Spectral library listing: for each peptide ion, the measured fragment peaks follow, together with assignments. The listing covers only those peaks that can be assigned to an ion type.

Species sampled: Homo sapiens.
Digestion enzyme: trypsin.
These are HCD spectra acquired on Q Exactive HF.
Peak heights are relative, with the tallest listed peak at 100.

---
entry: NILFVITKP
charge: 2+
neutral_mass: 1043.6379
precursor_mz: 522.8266
mz: [200.139, 212.139, 213.160, 215.139, 228.134, 230.150, 233.165, 244.165, 247.143, 261.158, 314.206, 341.217, 343.233, 345.213, 360.228, 442.305, 458.296, 461.275, 473.311, 488.284, 557.365, 587.355, 704.434, 817.517]
intensity: [100.00, 3.59, 2.49, 4.05, 33.59, 32.15, 5.06, 8.50, 4.66, 13.18, 4.80, 14.07, 7.69, 6.16, 24.45, 3.65, 5.65, 8.89, 7.98, 7.41, 6.46, 3.62, 16.49, 25.68]
assignment: ["a_2", "internal TK-18", "internal VI", "internal IT", "b_2", "internal TK", "internal LF-28", "y_2", "internal FV", "internal LF", "internal VIT", "b_3", "internal ITK", "y_3", "internal LFV", "internal VITK", "y_4", "internal FVIT", "internal ILFV", "b_4", "y_5", "b_5", "y_6", "y_7"]
Probability correct: 0.99

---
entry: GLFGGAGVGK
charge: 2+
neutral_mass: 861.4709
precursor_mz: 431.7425
mz: [143.118, 147.112, 171.112, 177.101, 186.123, 187.107, 204.133, 205.097, 243.109, 262.118, 273.158, 303.203, 346.689, 360.225, 422.738, 488.281, 545.303, 692.370]
intensity: [67.68, 13.18, 12.82, 3.92, 3.88, 10.97, 21.55, 10.22, 4.61, 5.09, 2.69, 5.58, 20.40, 13.28, 5.51, 27.64, 100.00, 83.15]
assignment: ["a_2", "y_1", "b_2", "internal FG-28", "y_2-18", "y_2-17", "y_2", "internal FG", "internal GGAG", "internal FGG", "y_7^2", "y_3", "y_8^2", "y_4", "precursor-18^2", "y_6", "y_7", "y_8"]
Probability correct: 0.99